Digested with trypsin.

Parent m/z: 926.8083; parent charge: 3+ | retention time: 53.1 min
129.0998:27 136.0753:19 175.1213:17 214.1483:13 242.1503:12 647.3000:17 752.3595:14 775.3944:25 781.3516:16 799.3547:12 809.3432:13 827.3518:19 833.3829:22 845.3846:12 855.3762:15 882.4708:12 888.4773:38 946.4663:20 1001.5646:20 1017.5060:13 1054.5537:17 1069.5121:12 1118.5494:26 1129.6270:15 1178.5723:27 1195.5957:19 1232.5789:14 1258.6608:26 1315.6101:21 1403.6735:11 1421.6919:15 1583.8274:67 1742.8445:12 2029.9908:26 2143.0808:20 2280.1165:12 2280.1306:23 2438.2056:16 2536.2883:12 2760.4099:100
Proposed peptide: QLVSAHLTETDPEVEQIIKDEIDR [0.99]
Mods: none
Theoretical neutral mass: 2777.4083 Da
Cleavages seen: 14 of 23
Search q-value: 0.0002
Identified fragments: y1 (175.1213), b2 (242.1503), y5 (647.3000), y6 (775.3944), y7 (888.4773), y8 (1001.5646), y9 (1129.6270), b11-NH3 (1178.5723), b11 (1195.5957), y10 (1258.6608), b13-H2O (1403.6735), b13 (1421.6919), y13 (1583.8274), y17 (2029.9908), y18 (2143.0808), y19 (2280.1306), y21 (2438.2056)